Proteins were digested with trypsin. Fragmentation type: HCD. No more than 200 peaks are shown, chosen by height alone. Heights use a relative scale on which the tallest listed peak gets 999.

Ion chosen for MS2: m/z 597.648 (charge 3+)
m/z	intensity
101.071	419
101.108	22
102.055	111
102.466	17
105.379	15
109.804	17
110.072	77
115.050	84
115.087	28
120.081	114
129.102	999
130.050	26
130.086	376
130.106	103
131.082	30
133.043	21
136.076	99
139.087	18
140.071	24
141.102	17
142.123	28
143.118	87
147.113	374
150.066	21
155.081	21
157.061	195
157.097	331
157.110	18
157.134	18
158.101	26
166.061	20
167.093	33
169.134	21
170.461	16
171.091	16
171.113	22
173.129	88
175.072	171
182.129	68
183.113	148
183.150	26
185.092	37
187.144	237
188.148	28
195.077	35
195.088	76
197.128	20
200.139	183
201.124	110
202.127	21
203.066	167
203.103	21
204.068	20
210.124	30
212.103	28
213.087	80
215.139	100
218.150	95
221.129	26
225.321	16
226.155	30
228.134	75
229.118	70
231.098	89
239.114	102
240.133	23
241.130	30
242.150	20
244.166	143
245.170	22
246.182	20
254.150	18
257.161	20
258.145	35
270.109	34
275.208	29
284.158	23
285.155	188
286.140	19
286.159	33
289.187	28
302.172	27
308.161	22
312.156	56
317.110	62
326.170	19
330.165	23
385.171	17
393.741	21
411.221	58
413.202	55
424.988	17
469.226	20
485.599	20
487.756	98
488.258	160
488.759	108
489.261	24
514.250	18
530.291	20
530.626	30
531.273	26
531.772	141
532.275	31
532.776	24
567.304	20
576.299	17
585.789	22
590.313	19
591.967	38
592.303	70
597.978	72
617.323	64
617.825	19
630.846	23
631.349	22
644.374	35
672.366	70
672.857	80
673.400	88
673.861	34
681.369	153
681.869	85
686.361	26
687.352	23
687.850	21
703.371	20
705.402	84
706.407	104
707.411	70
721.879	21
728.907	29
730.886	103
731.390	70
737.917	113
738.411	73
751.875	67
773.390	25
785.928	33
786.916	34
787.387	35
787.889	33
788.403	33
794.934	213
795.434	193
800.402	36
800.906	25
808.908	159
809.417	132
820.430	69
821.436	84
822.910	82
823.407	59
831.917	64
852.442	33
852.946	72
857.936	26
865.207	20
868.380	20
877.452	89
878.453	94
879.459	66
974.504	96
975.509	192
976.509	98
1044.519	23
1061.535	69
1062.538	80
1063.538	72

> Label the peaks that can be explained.
mz,ion
101.108,imm(K)
102.055,imm(E)
129.102,y1-H2O
130.086,y1-NH3
130.106,y1-H2O iso1
133.043,imm(C(cam))
147.113,y1
175.072,a2
200.139,y2-H2O
201.124,y2-NH3
202.127,y2-NH3 iso1
203.066,b2
204.068,b2 iso1
218.150,y2
289.187,y3
317.110,b3
530.291,y14^3
530.626,y14^3 iso1
591.967,prec-NH3^3
592.303,prec-NH3^3 iso1
630.846,y11^2
631.349,y11^2 iso1
672.366,y12-H2O^2
672.857,y12-NH3^2
673.400,y6
681.369,y12^2
681.869,y12^2 iso1
728.907,y13-H2O^2
737.917,y13^2
751.875,b13^2
785.928,y14-H2O^2
787.387,b14^2
787.889,b14^2 iso1
794.934,y14^2
795.434,y14^2 iso1
822.910,b15^2
823.407,b15^2 iso1
852.442,y15^2

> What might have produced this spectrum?
1. SDNLTRAC[Carbamidomethyl]SLVREAAK 0.90
Probably co-isolated: GVQVETISPGDGRTFPK (3+), giving b2 157.097, y2 244.166, b3 285.155, y6 705.402, y7 820.430, y8 877.452, y9 974.504, y10 1061.535